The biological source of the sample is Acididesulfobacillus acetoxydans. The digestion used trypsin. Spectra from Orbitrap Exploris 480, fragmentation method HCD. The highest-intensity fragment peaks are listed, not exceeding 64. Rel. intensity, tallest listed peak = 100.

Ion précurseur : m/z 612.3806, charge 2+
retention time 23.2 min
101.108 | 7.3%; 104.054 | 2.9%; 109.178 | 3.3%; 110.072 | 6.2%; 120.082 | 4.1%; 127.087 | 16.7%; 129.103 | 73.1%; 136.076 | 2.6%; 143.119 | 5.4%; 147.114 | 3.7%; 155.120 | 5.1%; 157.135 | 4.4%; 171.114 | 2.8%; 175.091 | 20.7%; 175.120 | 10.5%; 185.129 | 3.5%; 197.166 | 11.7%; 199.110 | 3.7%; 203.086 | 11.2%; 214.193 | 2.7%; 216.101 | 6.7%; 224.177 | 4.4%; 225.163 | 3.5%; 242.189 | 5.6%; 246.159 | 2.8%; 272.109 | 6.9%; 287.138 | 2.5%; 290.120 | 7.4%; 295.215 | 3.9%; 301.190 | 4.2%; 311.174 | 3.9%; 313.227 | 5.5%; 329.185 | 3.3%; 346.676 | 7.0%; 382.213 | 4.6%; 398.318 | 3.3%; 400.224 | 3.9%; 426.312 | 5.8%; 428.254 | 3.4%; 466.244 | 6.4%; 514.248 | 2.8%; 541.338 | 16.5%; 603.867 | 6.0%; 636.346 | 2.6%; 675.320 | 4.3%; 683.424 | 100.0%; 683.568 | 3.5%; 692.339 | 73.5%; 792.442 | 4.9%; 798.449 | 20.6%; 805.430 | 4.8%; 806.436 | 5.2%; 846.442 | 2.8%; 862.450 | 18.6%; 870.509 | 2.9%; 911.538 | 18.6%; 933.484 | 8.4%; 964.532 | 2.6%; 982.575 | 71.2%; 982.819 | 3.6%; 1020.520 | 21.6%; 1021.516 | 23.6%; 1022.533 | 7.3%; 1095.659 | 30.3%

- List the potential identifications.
  KLALDPNLIAR (0.99)

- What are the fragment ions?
  - 175.120: y(1)
- 246.159: y(2)
- 683.424: y(6)
- 798.449: y(7)
- 911.538: y(8)
- 982.575: y(9)
- 1095.659: y(10)
- 242.189: b(2)
- 313.227: b(3)
- 426.312: b(4)
- 541.338: b(5)
- 224.177: b(2)-H2O
- 225.163: b(2)-NH3
- 295.215: b(3)-H2O
- 101.108: a(1)
- 214.193: a(2)
- 398.318: a(4)
- 603.867: precursor-NH3++
- 157.135: int(LA-CO)
- 185.129: int(LA)
Another precursor seems to contribute: AMSAGLPESFGR [z=2] - b(2) 203.086, b(3) 290.120, y(4) 466.244, y(6) 692.339, y(7) 805.430, y(8) 862.450, y(9) 933.484, y(10) 1020.520